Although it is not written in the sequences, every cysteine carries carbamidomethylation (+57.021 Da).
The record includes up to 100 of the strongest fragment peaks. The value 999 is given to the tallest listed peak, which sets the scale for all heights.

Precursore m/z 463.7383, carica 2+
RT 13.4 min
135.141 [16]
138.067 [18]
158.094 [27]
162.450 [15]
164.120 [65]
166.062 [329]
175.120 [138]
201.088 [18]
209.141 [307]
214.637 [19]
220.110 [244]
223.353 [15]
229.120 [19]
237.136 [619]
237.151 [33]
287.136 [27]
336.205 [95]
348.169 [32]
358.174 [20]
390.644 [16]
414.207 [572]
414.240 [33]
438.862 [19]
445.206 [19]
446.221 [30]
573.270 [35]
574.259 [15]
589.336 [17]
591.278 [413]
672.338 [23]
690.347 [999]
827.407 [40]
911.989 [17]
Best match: VHVESAER (confidence 99%)
Chemical formula: C38H63N13O14
Calculated monoisotopic mass: 925.4617 Da
Error: +0.3 ppm
Matched intensity: 78%
Order taken from the database: E4-E7
Fragment assignments: 690.347 y6 | 237.136 b2 | 414.207 y7++ | 591.278 y5 | 209.141 a2 | 175.120 y1 | 336.205 b3 | 827.407 y7 | 573.270 y5-H2O | 158.094 y1-NH3 | 287.136 y2-NH3 | 672.338 y6-H2O | 358.174 y3-NH3 | 445.206 y4-NH3 | 229.120 internal VE | 201.088 internal AE

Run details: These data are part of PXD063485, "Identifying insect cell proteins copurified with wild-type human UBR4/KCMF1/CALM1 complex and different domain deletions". The specimen is from Trichoplusia ni. Conditions of this sample: strain: High Five cells; material: purified recombinant human UBR4/KCMF1/CALM1 complex with copurified insect proteins; extract: HisTrap affinity and size-exclusion purification. Cleavage enzyme: trypsin. Fragmentation was carried out by HCD, with Orbitrap Exploris 480 as the instrument.